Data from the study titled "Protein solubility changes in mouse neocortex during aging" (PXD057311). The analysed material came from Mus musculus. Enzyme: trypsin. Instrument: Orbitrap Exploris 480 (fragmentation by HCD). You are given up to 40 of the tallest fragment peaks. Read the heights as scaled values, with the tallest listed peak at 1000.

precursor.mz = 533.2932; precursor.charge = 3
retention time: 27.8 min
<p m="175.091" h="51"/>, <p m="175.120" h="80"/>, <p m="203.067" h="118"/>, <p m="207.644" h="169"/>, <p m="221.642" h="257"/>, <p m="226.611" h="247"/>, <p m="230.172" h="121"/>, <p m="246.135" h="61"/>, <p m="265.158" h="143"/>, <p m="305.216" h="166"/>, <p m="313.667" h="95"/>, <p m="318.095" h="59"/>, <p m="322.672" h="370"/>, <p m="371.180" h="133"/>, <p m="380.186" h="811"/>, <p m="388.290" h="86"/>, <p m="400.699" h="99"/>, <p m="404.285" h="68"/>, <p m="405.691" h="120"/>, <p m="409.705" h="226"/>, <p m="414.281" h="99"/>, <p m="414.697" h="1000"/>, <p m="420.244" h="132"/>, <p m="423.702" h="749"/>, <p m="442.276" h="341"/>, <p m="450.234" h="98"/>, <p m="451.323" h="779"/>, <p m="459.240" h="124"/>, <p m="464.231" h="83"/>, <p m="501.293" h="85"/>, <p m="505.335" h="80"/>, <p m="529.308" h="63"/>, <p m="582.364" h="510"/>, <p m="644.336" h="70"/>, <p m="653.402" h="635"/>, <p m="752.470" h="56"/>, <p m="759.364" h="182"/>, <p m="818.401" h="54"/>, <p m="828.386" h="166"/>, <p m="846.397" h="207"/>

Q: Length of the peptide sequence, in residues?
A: The peptide has 9 residues.

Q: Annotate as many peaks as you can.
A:
y1 +K(+304.21): 451.323
y2 +M: 582.364
y3 +A: 653.402
y4 +V: 752.470
b1 +(+304.21)-H: 442.276
b1^2: 221.642
b2 +S: 529.308
b2^2: 265.158
b3 +D: 644.336
b3^2: 322.672
b4 +D: 759.364
b4^2: 380.186
b5 +S: 846.397
b5^2: 423.702
b3-18^2: 313.667
b4-18^2: 371.180
b5-18: 828.386
b5-18^2: 414.697
b6-18^2: 464.231
a1: 414.281
a5: 818.401
int. SD: 203.067
int. SDD: 318.095
tag ion: 305.216

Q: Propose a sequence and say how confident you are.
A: (+304.21)-HSDDSVAMK(+304.21)
Confidence: secure

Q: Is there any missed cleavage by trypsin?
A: It has none.

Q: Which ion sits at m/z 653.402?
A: m/z 653.402 is due to y3, that is, the last 3 residues (AMK), charge 1+.

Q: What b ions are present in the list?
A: b1, b2, b3, b4 and b5.